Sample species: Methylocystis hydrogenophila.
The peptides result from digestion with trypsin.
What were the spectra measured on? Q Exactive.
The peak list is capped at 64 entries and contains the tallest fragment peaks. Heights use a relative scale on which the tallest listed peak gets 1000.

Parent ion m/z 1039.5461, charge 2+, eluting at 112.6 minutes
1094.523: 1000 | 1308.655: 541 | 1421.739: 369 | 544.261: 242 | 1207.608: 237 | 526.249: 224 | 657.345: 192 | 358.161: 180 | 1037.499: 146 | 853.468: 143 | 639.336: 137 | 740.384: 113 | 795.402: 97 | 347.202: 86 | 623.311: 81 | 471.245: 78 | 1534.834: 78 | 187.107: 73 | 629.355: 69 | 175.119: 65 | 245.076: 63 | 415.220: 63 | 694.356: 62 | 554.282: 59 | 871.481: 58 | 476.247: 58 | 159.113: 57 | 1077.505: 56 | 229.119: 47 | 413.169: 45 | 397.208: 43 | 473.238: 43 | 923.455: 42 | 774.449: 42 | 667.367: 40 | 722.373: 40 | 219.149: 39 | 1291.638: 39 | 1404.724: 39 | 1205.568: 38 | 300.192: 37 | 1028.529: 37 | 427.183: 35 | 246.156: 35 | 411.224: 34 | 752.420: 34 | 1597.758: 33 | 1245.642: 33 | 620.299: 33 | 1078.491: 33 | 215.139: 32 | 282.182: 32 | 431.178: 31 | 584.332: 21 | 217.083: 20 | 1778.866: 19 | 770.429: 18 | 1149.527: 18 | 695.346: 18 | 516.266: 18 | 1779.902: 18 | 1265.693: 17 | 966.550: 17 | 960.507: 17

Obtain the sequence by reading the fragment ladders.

Precursor (2+) at m/z 1039.5461: neutral mass 2077.078 Da.

y series, C-terminal end first, starting from the mass of water plus a proton (19.018):
y1 175.119: +156.101 = R
y2 246.156: +71.037 = A
y3 347.202: +101.046 = T
y4 476.247: +129.045 = E
y5 623.311: +147.064 = F
y6 694.356: +71.045 = A
y7 795.402: +101.046 = T
y8 923.455: +128.053 = Q
y9 1037.499: +114.044 = N
y10 1094.523: +57.024 = G
y11 1207.608: +113.085 = L/I
y12 1308.655: +101.047 = T
y13 1421.739: +113.084 = L/I
y14 1534.834: +113.095 = L/I
From the final y ion to the whole peptide (MH+): 543.25 = a gap of unknown composition

Starting from a proton (1.007), the b series reads from the N-terminus:
b2 187.107: +186.100 = a gap that may be S + V (this step gives no order)
b3 300.192: +113.085 = L/I
b4 415.220: +115.028 = D
b5 544.261: +129.041 = E
b6 657.345: +113.084 = L/I
b7 770.429: +113.084 = L/I
b8 871.481: +101.052 = T

Partial sequence: [186.100 Da]LDELLTLGNQTAFETAR. I and L are not distinguished.

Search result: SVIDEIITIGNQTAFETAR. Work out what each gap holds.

The gap of 186.100 is SV, calculated 186.100.
The peptide's calculated mass is 2077.069 Da.

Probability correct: 0.90
What each peak is: 1094.523 y10, 1308.655 y12, 1421.739 y13, 544.261 b5, 1207.608 y11, 526.249 b5-H2O, 657.345 b6, 358.161 int IDE, 1037.499 y9, 853.468 b8-H2O, 639.336 b6-H2O, 795.402 y7, 347.202 y3, 623.311 y5, 471.245 int IDEI, 1534.834 y14, 187.107 b2, 629.355 a6, 175.119 y1, 245.076 int DE, 415.220 b4, 694.356 y6, 871.481 b8, 476.247 y4, 159.113 a2, 1077.505 y10-NH3, 229.119 int ID, 397.208 b4-H2O, 923.455 y8, 1291.638 y12-NH3, 1404.724 y13-NH3, 300.192 b3, 246.156 y2, 752.420 b7-H2O, 215.139 int IT, 282.182 b3-H2O, 217.083 int DE-CO, 770.429 b7, 516.266 a5, 966.550 b9-H2O